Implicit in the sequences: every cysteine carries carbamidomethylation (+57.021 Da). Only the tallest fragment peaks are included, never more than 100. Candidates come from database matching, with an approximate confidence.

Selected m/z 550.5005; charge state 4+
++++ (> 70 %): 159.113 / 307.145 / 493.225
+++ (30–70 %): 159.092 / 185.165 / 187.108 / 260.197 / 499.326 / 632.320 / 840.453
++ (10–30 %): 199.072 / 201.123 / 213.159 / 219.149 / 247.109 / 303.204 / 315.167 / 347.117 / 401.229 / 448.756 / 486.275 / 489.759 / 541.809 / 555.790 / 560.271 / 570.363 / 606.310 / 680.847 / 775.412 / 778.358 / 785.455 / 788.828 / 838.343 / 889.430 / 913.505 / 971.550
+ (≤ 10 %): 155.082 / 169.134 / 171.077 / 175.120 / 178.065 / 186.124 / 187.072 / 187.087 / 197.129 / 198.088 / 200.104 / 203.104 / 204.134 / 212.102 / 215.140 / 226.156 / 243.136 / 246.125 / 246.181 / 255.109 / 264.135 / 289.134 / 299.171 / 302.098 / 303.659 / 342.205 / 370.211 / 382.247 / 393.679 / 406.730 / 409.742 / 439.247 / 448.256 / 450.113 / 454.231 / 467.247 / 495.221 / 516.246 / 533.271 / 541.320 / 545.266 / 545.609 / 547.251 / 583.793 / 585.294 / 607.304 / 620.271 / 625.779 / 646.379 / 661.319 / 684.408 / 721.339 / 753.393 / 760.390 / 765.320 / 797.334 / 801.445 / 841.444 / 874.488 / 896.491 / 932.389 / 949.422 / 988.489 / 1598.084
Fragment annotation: 493.23 (y3), 307.15 (y2), 159.09 (Imm-W), 499.33 (b4), 606.31 (y4), 778.36 (y6), 788.83 (b14-NH3++), 401.23 (b7++), 932.39 (y8-NH3), 625.78 (b10++), 289.13 (y2-H2O), 303.66 (y4++), 801.45 (b7), 721.34 (y5), 797.33 (b14++), 450.11 (internal-CCE), 949.42 (y8)
Putative IDs:
1. KKLESTNCCEGNGDIWCK | 0.90
PTMs: only the fixed ones
Molecular formula: C89H143N27O32S3
Error: +7.9 ppm
Share of listed intensity explained: 27%
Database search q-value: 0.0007
Source protein: Cysteine and glycine-rich protein (muscle Lim 1.2, I2G9D7)
Position in protein: 43-60
Neutral mass: 2197.973 Da
Residues the ladder does not order: K1-E4, S5-N7, C8-E10, G11-N12, C17-K18
Likely co-fragmented peptide: IVEVTPSGDGK (2+, m/z 551.30): 204.13 (y2), 213.16 (b2), 342.21 (b3), 560.27 (y6), 661.32 (y7), 760.39 (y8), 889.43 (y9)

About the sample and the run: Sample organism: Nematostella vectensis. Conditions of this sample: material: whole polyps (3 females pooled); strain: North Carolina population; treatment: control (20 °C, normal conditions). The proteins were cleaved with trypsin. Mass spectrometer: Q Exactive. Fragmentation method: HCD.